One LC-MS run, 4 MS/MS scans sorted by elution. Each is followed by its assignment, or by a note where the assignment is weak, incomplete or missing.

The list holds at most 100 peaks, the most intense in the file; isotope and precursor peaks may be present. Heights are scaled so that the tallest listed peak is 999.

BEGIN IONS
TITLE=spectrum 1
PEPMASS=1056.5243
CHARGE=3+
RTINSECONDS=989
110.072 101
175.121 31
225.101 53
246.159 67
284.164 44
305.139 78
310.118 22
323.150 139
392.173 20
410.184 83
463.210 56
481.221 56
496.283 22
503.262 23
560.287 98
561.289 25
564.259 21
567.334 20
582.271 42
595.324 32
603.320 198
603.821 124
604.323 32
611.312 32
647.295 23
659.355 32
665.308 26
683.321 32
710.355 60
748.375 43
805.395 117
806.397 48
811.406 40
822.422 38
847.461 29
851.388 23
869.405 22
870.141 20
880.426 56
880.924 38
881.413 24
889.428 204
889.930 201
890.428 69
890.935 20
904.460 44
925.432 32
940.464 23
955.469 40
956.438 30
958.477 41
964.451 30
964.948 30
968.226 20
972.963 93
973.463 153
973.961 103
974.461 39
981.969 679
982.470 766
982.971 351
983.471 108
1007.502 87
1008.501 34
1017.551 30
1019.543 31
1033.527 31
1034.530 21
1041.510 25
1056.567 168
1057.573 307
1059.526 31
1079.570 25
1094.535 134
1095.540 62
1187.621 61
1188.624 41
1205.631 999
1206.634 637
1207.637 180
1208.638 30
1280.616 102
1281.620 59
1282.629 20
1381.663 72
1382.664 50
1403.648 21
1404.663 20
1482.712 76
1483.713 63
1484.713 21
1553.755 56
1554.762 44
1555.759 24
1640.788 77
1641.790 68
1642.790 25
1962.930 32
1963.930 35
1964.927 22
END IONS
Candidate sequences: no confident match
Observed mass: 3166.551 Da

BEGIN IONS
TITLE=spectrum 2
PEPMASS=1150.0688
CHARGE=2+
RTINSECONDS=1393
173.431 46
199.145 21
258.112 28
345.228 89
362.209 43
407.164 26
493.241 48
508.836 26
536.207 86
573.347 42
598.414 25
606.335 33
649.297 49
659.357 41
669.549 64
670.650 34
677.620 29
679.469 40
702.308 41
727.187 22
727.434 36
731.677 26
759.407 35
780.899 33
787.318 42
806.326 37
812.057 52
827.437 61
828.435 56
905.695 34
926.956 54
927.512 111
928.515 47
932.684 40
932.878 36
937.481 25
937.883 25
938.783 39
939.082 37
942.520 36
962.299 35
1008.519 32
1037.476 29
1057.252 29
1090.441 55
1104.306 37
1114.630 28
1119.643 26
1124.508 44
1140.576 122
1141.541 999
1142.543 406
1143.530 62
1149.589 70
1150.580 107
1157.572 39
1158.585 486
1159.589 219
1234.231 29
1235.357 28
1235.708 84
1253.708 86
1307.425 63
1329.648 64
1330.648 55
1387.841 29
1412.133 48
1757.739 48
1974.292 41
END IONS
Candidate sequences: unassigned
Observed mass: 2298.123 Da

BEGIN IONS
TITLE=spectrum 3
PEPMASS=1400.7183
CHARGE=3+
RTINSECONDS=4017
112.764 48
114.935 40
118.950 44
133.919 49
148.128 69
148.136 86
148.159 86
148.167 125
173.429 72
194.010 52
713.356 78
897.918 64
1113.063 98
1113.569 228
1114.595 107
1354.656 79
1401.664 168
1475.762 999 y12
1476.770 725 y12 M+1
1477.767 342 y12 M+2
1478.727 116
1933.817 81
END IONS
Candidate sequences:
1) FFC[+71.0371]LLLGPC[+71.0371]M[+15.9949]LGKGYHEMGRAAAVLLSDPQFQWSVR picked at isotope +1, 0.30
2) FFC[+71.0371]LLLGPC[+71.0371]MLGKGYHEM[+15.9949]GRAAAVLLSDPQFQWSVR picked at isotope +1, 0.30
The site of the modification is ambiguous.
Observed mass: 4199.133 Da (M+1 peak)

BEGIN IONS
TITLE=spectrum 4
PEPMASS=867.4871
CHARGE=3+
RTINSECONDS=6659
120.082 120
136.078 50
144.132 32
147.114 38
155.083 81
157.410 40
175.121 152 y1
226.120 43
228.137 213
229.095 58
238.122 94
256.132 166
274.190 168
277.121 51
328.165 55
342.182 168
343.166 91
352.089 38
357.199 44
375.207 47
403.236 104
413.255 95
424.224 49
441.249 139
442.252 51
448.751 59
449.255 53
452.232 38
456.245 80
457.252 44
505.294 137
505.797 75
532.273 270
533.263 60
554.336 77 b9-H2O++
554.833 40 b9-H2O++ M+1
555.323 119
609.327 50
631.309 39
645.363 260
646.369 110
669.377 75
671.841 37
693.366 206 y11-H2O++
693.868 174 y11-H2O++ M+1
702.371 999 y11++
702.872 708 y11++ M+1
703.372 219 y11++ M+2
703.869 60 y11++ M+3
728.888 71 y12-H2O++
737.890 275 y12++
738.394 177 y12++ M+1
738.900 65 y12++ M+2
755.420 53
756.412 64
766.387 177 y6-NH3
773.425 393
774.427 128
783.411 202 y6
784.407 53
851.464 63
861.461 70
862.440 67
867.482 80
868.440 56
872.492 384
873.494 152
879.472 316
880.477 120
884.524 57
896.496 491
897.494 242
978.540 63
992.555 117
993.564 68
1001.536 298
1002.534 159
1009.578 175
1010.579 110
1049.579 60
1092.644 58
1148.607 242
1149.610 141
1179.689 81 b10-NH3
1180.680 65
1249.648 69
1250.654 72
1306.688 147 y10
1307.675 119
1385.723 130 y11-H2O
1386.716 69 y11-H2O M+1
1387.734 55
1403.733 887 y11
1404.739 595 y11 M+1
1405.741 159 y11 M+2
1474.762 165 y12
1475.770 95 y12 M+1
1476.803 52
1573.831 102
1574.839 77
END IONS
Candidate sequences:
1) IQC[+71.0371]KLLLLEAPVHWTLQETHR picked at isotope +1, 0.20
2) IQ[+0.9840]C[+71.0371]KLLLLEAPVHWTLQETHR, 0.10
The 1 Da shift has two readings: isotope or deamidation.
Observed mass: 2599.439 Da (M+1 peak)

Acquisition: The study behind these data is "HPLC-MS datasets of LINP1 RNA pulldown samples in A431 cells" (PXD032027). The sample was obtained from Homo sapiens. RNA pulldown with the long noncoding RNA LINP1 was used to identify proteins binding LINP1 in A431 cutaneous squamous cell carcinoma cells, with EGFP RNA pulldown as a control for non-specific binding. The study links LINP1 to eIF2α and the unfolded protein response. Sample details: strain: A431; extract: RNA pulldown, in-gel tryptic digest. Protease: trypsin. Spectra were recorded on Orbitrap Fusion using HCD fragmentation.